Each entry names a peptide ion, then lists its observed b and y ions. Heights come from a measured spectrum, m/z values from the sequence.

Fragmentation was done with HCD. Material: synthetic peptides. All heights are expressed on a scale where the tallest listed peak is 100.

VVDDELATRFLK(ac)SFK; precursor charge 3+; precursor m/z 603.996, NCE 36
[1252.7412, 4%] <y10>
[1139.6571, 17%] <y9>
[1068.6200, 11%] <y8>
[967.5724, 4%] <y7>
[855.9567, 35%] <y14^2>
[811.4713, 4%] <y6>
[806.4225, 100%] <y13^2>
[748.9090, 27%] <y12^2>
[691.3956, 28%] <y11^2>
[664.4028, 4%] <y5>
[626.8743, 16%] <y10^2>
[570.3322, 10%] <y9^2>
[551.3188, 13%] <y4>
[534.8137, 3%] <y8^2>
[381.2133, 23%] <y3>
[314.1711, 2%] <b3>
[294.1812, 19%] <y2>
[199.1441, 19%] <b2>
[147.1128, 23%] <y1>

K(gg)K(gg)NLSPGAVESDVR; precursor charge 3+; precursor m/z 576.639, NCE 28
[1123.6218, 2%] <b9>
[1024.5535, 9%] <b8>
[1016.5007, 4%] <y10>
[953.5163, 2%] <b7>
[929.4687, 80%] <y9>
[832.4159, 34%] <y8>
[799.4421, 56%] <b5>
[775.3945, 15%] <y7>
[727.8654, 2%] <b12^2>
[712.4100, 12%] <b4>
[704.3574, 33%] <y6>
[626.8359, 2%] <b10^2>
[605.2889, 56%] <y5>
[599.3260, 3%] <b3>
[562.3146, 9%] <b9^2>
[512.7803, 24%] <b8^2>
[508.7540, 5%] <y10^2>
[485.2831, 5%] <b2>
[477.2618, 7%] <b7^2>
[476.2463, 17%] <y4>
[465.2380, 100%] <y9^2>
[448.7511, 5%] <b6^2>
[400.2247, 18%] <b5^2>
[389.2143, 3%] <y3>
[356.7086, 3%] <b4^2>
[352.6823, 2%] <y6^2>
[274.1874, 43%] <y2>
[243.1452, 2%] <b2^2>
[175.1190, 5%] <y1>

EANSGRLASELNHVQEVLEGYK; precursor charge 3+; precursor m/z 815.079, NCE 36
[1478.7346, 4%] <b14>
[1379.6663, 7%] <b13>
[1242.6073, 100%] <b12>
[1201.6212, 4%] <y10>
[1128.5643, 27%] <b11>
[1064.5623, 27%] <y9>
[1039.0190, 3%] <b19^2>
[1015.4803, 45%] <b10>
[974.4978, 7%] <b18^2>
[965.4938, 37%] <y8>
[917.9557, 29%] <b17^2>
[886.4377, 11%] <b9>
[868.4215, 72%] <b16^2>
[837.4352, 17%] <y7>
[803.9003, 33%] <b15^2>
[799.4057, 10%] <b8>
[739.8710, 32%] <b14^2>
[728.3686, 3%] <b7>
[714.8777, 2%] <y12^2>
[708.3926, 17%] <y6>
[690.3367, 55%] <b13^2>
[658.3357, 2%] <y11^2>
[615.2845, 8%] <b6>
[609.3243, 24%] <y5>
[601.3142, 12%] <y10^2>
[496.2402, 32%] <y4>
[367.1976, 47%] <y3>
[310.1761, 24%] <y2>
[201.0870, 3%] <b2>
[147.1128, 50%] <y1>

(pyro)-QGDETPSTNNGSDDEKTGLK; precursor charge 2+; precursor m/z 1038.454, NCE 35
[1562.7292, 100%] <y15>
[1465.6765, 21%] <y14>
[1378.6445, 22%] <y13>
[1277.5968, 38%] <y12>
[1163.5538, 66%] <y11>
[1049.5110, 63%] <y10>
[992.4895, 29%] <y9>
[790.4305, 41%] <y7>
[781.8683, 99%] <y15^2>
[675.4036, 57%] <y6>
[546.3610, 39%] <y5>
[514.1780, 95%] <b5>
[418.2660, 65%] <y4>
[413.1303, 44%] <b4>
[317.2183, 23%] <y3>
[284.0877, 68%] <b3>
[147.1128, 30%] <y1>

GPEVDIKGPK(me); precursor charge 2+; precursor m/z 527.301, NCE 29
[899.5197, 64%] <y8>
[796.4199, 2%] <b8>
[770.4771, 81%] <y7>
[739.3985, 4%] <b7>
[671.4086, 100%] <y6>
[611.3035, 8%] <b6>
[556.3817, 27%] <y5>
[498.7899, 55%] <y9^2>
[498.2195, 10%] <b5>
[450.2635, 8%] <y8^2>
[443.2976, 16%] <y4>
[385.7422, 7%] <y7^2>
[383.1925, 12%] <b4>
[315.2027, 30%] <y3>
[284.1241, 71%] <b3>
[258.1812, 6%] <y2>
[161.1284, 3%] <y1>
[155.0815, 48%] <b2>

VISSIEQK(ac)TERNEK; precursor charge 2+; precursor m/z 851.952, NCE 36
[1490.7445, 80%] <y12>
[1403.7125, 26%] <y11>
[1316.6804, 23%] <y10>
[1203.5964, 100%] <y9>
[1074.5538, 61%] <y8>
[946.4952, 52%] <y7>
[776.3897, 47%] <y6>
[745.8759, 30%] <y12^2>
[675.3420, 11%] <y5>
[602.3018, 10%] <y9^2>
[546.2994, 31%] <y4>
[300.1918, 15%] <b3>
[213.1598, 73%] <b2>
[147.1128, 8%] <y1>

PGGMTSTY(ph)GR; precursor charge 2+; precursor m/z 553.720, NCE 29
[1009.3809, 90%] <y9>
[952.3594, 44%] <y8>
[895.3380, 21%] <y7>
[764.2975, 100%] <y6>
[663.2498, 64%] <y5>
[576.2178, 18%] <y4>
[475.1701, 6%] <y3>
[444.1911, 10%] <b5>
[343.1435, 24%] <b4>
[212.1030, 36%] <b3>
[175.1190, 6%] <y1>
[155.0815, 28%] <b2>

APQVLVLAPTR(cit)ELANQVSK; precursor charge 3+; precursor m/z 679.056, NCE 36
[1146.6113, 4%] <y10>
[1045.5636, 3%] <y9>
[888.4785, 79%] <y8>
[792.4978, 56%] <b8>
[759.4359, 71%] <y7>
[721.4607, 64%] <b7>
[646.3519, 100%] <y6>
[608.3766, 88%] <b6>
[575.3148, 47%] <y5>
[509.3082, 55%] <b5>
[461.2718, 17%] <y4>
[396.2242, 40%] <b4>
[333.2133, 39%] <y3>
[297.1557, 30%] <b3>
[234.1448, 55%] <y2>
[169.0972, 22%] <b2>
[147.1128, 27%] <y1>

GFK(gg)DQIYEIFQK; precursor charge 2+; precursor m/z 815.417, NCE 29
[1208.5946, 13%] <b9>
[1183.5994, 72%] <y9>
[1095.5105, 24%] <b8>
[1068.5724, 36%] <y8>
[966.4680, 17%] <b7>
[940.5139, 39%] <y7>
[827.4298, 70%] <y6>
[803.4046, 27%] <b6>
[786.9065, 16%] <y11^2>
[713.3723, 55%] <y10^2>
[690.3206, 11%] <b5>
[664.3665, 32%] <y5>
[562.2620, 14%] <b4>
[535.3239, 42%] <y4>
[447.2350, 100%] <b3>
[422.2398, 87%] <y3>
[275.1714, 29%] <y2>
[147.1128, 28%] <y1>

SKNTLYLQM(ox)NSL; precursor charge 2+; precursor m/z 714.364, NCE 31
[948.5149, 59%] <b8>
[884.4182, 61%] <y7>
[820.4564, 92%] <b7>
[721.3549, 35%] <y6>
[707.3723, 89%] <b6>
[648.8163, 27%] <b11^2>
[608.2708, 82%] <y5>
[605.3002, 25%] <b10^2>
[544.3090, 100%] <b5>
[480.2122, 75%] <y4>
[431.2249, 38%] <b4>
[333.1768, 18%] <y3>
[330.1772, 63%] <b3>
[219.1339, 82%] <y2>
[216.1343, 94%] <b2>